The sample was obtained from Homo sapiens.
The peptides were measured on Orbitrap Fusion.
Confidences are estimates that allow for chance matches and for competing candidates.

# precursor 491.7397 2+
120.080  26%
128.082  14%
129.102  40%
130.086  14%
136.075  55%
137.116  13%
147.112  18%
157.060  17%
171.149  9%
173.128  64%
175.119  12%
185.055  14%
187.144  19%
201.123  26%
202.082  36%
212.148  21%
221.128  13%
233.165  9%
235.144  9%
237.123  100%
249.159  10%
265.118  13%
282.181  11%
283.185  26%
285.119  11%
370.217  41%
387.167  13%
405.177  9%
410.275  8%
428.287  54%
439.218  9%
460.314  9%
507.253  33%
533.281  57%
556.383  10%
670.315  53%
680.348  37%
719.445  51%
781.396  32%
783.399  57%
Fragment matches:
imm. F: 120.08
imm. Y: 136.08
y1-H2O: 137.12
b2-NH3: 185.06
b2: 202.08
y2: 212.15
y3: 283.19
b3-H2O: 285.12
y4: 370.22
y8-H2O^2+: 439.22
y5: 533.28
y6: 680.35
y7: 781.40
Leading candidate: SNTFYSAGK(+8.01)
Estimated confidence: high, 99%
Elemental formula: C37[13C]6H63N9[15N]2O15 | Explained intensity: 35% | Bond coverage: 6 of 8 | Residues the ladder does not order: S1-N2, G8-K9